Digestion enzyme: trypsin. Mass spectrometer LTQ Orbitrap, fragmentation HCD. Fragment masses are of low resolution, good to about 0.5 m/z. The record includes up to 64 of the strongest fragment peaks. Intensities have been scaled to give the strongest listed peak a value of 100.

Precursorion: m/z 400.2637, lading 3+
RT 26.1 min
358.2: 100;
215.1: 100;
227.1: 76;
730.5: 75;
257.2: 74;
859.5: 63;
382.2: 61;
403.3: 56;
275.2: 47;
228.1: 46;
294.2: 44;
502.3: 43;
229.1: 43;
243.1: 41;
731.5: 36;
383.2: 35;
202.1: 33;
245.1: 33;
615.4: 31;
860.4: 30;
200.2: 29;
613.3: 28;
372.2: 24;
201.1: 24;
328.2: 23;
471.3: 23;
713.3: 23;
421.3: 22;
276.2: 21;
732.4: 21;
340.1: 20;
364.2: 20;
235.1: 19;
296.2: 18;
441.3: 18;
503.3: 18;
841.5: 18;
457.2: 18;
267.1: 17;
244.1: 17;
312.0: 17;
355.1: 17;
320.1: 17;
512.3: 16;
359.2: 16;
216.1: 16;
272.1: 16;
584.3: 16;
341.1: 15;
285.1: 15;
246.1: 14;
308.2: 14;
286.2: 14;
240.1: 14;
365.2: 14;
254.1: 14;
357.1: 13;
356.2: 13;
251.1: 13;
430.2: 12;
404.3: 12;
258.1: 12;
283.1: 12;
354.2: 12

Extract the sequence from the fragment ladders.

With m/z 400.2637 and charge 3+, the precursor has a neutral mass of 1197.769 Da.

y ions read from the C-terminal end; the starting point is water plus a proton (19.018):
y2 275.2: +256.2 = possibly K/Q + K/Q
y3 403.3: +128.1 = K/Q
y4 502.3: +99.0 = V
y5 615.4: +113.1 = L/I
y6 730.5: +115.1 = D
y7 859.5: +129.0 = E
From the last y ion to the intact peptide (MH+): 339.3 = an unresolved gap

Stepping through the b ions from the N-terminus, beginning from a proton (1.007):
b2 227.1: +226.1 = perhaps E + P, or L/I + L/I (order unknown)
b? 584.3: +357.2 = an unresolved gap

The complement of y 859.5 lies 113.2 from b 227.1: L/I

Result: <226.1>LEDLV(K/Q)<256.2>, incomplete where a mass is shown. Mass does not tell L from I, so L stands for either.

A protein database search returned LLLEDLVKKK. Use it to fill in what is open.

LL weighs 226.168, for the gap of 226.1.
KK weighs 256.190, for the gap of 256.2.
Total: 1197.770 Da calculated, 1197.769 Da from the precursor.

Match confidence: 99%
Peak labels: 275.2 is y2+ | 403.3 is y3+ | 202.1 is y3++ | 502.3 is y4+ | 615.4 is y5+ | 308.2 is y5++ | 730.5 is y6+ | 859.5 is y7+ | 430.2 is y7++ | 227.1 is b2+ | 584.3 is b5+ | 257.2 is y2-H2O+ | 441.3 is a4+ | 404.3 is y3+ iso1 | 503.3 is y4+ iso1 | 731.5 is y6+ iso1 | 860.4 is y7+ iso1